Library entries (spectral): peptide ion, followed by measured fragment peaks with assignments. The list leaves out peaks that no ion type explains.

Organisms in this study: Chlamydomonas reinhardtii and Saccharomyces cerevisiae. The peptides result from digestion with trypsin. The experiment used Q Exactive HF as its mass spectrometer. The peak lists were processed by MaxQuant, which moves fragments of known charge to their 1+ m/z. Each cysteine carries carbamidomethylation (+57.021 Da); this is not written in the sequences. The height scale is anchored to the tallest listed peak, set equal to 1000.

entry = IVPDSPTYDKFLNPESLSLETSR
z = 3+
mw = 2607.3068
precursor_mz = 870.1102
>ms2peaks
185.165, int 326 [a2]
213.160, int 96 [b2]
300.119, int 178 [PDS internal]
363.196, int 45 [y3]
492.235, int 66 [y4]
498.217, int 24 [PDSPT internal]
550.779, int 30 [y10-H2O(2+)]
692.355, int 221 [y6]
805.444, int 77 [y7]
892.470, int 359 [y8]
1021.516, int 69 [y9]
1050.515, int 52 [b19-NH3(2+)]
1092.541, int 97 [y19(2+)]
1118.570, int 1000 [y10]
1189.560, int 25 [y21-H2O(2+)]
1232.611, int 234 [y11]
1345.712, int 64 [y12]
1492.764, int 70 [y13]
2097.043, int 273 [y18]
2299.067, int 78 [y20]
2396.175, int 260 [y21]
//
Conf.: confident

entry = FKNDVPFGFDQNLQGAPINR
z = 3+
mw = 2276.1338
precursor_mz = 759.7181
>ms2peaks
175.120, int 340 [y1]
276.165, int 61 [b2]
289.162, int 112 [y2]
302.149, int 85 [PFG internal]
329.145, int 148 [NDV internal]
402.246, int 40 [y3]
457.238, int 110 [KNDV internal]
482.267, int 59 [y4-NH3]
499.297, int 497 [y4]
505.237, int 72 [b4]
570.336, int 77 [y5]
576.311, int 203 [a5]
604.307, int 238 [b5]
627.359, int 1000 [y6]
738.383, int 222 [y7-NH3]
755.416, int 732 [y7]
837.426, int 73 [y15(2+)]
848.425, int 56 [b7]
868.493, int 248 [y8]
982.542, int 64 [y9]
//
Conf.: confident